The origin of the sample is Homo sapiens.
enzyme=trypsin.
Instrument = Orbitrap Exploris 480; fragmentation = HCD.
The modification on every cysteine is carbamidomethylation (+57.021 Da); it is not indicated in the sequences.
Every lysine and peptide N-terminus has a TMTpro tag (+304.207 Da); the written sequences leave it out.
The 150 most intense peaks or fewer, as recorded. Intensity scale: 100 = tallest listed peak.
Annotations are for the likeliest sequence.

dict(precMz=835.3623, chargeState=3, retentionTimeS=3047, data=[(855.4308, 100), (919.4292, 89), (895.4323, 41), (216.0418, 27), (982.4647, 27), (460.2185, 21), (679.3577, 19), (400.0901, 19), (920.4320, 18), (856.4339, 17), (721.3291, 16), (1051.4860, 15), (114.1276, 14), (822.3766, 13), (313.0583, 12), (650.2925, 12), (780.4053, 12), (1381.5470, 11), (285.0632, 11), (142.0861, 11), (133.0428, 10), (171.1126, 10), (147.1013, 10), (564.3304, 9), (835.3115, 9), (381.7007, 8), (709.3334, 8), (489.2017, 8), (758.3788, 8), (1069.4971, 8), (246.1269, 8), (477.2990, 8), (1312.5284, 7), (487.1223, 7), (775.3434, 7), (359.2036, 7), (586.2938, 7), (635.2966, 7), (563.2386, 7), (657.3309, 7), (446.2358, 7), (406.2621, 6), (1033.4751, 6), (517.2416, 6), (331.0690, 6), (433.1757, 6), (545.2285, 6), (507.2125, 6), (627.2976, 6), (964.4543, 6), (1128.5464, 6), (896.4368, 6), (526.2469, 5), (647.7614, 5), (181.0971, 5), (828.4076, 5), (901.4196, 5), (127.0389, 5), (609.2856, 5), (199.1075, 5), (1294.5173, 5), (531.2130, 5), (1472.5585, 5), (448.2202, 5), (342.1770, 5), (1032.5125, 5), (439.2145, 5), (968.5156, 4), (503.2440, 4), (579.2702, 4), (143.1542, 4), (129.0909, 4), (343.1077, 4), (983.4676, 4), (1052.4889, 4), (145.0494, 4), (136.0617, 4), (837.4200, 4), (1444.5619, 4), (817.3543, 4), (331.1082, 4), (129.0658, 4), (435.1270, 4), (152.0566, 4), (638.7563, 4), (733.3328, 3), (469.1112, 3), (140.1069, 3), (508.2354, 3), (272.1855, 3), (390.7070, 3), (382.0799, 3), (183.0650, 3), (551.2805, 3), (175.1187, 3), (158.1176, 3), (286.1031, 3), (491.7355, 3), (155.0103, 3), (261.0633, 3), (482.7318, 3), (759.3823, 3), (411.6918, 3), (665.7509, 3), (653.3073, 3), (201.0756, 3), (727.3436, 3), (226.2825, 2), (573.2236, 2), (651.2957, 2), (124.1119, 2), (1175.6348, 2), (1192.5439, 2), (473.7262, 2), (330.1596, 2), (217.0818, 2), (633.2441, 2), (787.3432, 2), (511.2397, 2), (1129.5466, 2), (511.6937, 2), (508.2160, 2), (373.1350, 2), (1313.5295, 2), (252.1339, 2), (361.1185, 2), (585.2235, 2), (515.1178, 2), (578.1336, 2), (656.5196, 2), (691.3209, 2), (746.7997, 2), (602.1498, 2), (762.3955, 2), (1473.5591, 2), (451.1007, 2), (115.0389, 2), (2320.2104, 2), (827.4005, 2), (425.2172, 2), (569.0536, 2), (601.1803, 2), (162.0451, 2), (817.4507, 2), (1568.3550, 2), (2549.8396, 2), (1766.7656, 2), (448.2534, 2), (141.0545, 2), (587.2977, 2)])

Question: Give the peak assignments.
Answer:
175.1187,y1 +R
359.2036,y3 +PS
446.2358,y4 +S
650.2925,y6 +GM[Oxidation]
721.3291,y7 +A
822.3766,y8 +T
411.6918,y8^2
919.4292,y9 +P
460.2185,y9^2
1032.5125,y10 +I
1192.5439,y11 +C
406.2621,b1 +T
477.2990,b2 +A
564.3304,b3 +S
679.3577,b4 +D
780.4053,b5 +T
895.4323,b6 +D
982.4647,b7 +S
1069.4971,b8 +S
1312.5284,b9 +Y[Phospho]
1472.5585,b10 +C
342.1770,y3-17
586.2938,y6-64
657.3309,y7-64
758.3788,y8-64
855.4308,y9-64
901.4196,y9-18
968.5156,y10-64
1128.5464,y11-64
762.3955,b5-18
964.4543,b7-18
1051.4860,b8-18
1294.5173,b9-18
1444.5619,a10
129.0658,internal AG
171.1126,internal PT-28
181.0971,internal PT-18
199.1075,internal PT
217.0818,internal DT
313.0583,internal SY[Phospho]-18
331.0690,internal SY[Phospho]
578.1336,internal SSY[Phospho]C
133.0428,imm(C(cam))
216.0418,imm(Y(ph))
587.2977,y6-64 iso1
651.2957,y6 iso1
759.3823,y8-64 iso1
856.4339,y9-64 iso1
896.4368,b6 iso1
920.4320,y9 iso1
983.4676,b7 iso1
1052.4889,b8-18 iso1
1129.5466,y11-64 iso1
1313.5295,b9 iso1
1473.5591,b10 iso1

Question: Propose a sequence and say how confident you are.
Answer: TASDTDSSY[Phospho]CIPTAGM[Oxidation]SPSR
How sure: very high, 98%

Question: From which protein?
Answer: GRB2-associated-binding protein 1 (GAB1, Q13480), residues 365 to 384.

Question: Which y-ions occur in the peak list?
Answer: y1, y3, y4, y6, y7, y8, y9, y10 and y11.

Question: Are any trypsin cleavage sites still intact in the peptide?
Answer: Count: 0.